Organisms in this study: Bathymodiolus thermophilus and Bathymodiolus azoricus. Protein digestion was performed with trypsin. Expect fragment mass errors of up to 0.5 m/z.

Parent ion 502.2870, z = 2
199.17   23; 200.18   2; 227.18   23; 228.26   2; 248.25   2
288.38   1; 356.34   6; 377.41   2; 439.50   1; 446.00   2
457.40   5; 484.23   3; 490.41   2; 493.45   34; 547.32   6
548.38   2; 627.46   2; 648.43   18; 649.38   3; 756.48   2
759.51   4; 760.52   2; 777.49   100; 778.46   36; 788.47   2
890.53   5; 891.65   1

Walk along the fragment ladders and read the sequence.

Precursor m/z = 502.2870, charge = 2+, neutral mass = 1002.559 Da.

Here is the y series, read from the C-terminus and starting from water plus a proton (19.018):
y2 248.25: +229.23 = a gap consistent with D + N, or K/Q + T
y4 490.41: +242.16 = a gap consistent with E + L/I, or K/Q + N
y5 547.32: +56.91 = G
y6 648.43: +101.11 = T
y7 777.49: +129.06 = E
y8 890.53: +113.04 = L/I
Interval from the last y ion to the full peptide (MH+): 113.04 = L/I

With a proton (1.007) as the starting point, the b ladder from the N-terminus reads:
b2 227.18: +226.17 = a gap consistent with E + P, or L/I + L/I
b3 356.34: +129.16 = E
b4 457.40: +101.06 = T
b6 627.46: +170.06 = a gap consistent with A + V, or G + L/I
b7 756.48: +129.02 = E
Interval from the last b ion to the full peptide (MH+ less H2O): 229.08 = a gap consistent with D + N, or K/Q + T

Given the precursor mass, the b ion at 627.46 and the y ion at 490.41 break bonds that are 113.30 apart: L/I

From these steps alone: LLETGLE<229.23>. Leu and Ile weigh the same, so both are written L.

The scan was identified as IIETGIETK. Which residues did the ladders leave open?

229.23: TK, 229.143 by calculation
Peptide mass: 1002.560 Da (calculated).

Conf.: 0.99
Marked peaks: 777.49 is y7, 778.46 is y7 isotope, 493.45 is prec-H2O^2, 199.17 is a2, 227.18 is b2, 648.43 is y6, 547.32 is y5, 356.34 is b3, 457.40 is b4, 890.53 is y8, 759.51 is y7-H2O, 649.38 is y6 isotope, 490.41 is y4, 446.00 is y8^2, 248.25 is y2, 756.48 is b7, 627.46 is b6, 548.38 is y5 isotope, 891.65 is y8 isotope